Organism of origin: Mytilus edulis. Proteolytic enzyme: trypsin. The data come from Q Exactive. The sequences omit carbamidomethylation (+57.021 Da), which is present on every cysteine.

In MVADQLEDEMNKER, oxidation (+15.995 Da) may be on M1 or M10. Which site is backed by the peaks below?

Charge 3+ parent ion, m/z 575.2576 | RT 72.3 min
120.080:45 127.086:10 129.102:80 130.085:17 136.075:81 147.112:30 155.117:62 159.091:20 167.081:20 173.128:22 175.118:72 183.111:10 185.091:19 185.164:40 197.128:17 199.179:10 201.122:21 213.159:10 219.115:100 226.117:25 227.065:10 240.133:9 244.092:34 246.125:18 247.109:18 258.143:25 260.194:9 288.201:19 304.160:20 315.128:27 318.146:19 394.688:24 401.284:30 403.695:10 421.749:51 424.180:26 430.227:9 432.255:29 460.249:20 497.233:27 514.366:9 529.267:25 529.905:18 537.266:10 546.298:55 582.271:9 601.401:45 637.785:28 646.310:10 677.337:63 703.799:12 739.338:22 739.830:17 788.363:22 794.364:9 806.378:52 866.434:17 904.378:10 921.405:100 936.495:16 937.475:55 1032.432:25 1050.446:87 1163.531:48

Evidence: y5 at 677.337, y7 at 921.405 and y8 at 1050.446. Fits M1. Does not fit M10. The peptide is M(+15.99)VADQLEDEMNKER, with the modification on M1.

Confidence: high, 99%
Ion assignments: 175.118 [y1], 183.111 [b2-CH4SO], 219.115 [a2], 240.133 [int. KE-H2O], 244.092 [int. DQ], 247.109 [b2], 258.143 [int. KE], 304.160 [y2], 315.128 [int. ADQ], 318.146 [b3], 394.688 [y6-H2O++], 403.695 [y6++], 432.255 [y3], 497.233 [b5-CH4SO], 529.267 [y4-NH3], 546.298 [y4], 582.271 [y9++], 637.785 [y10-NH3++], 677.337 [y5], 739.338 [y12++], 788.363 [y6-H2O], 806.378 [y6], 904.378 [y7-NH3], 921.405 [y7], 1032.432 [y8-H2O], 1050.446 [y8], 1163.531 [y9]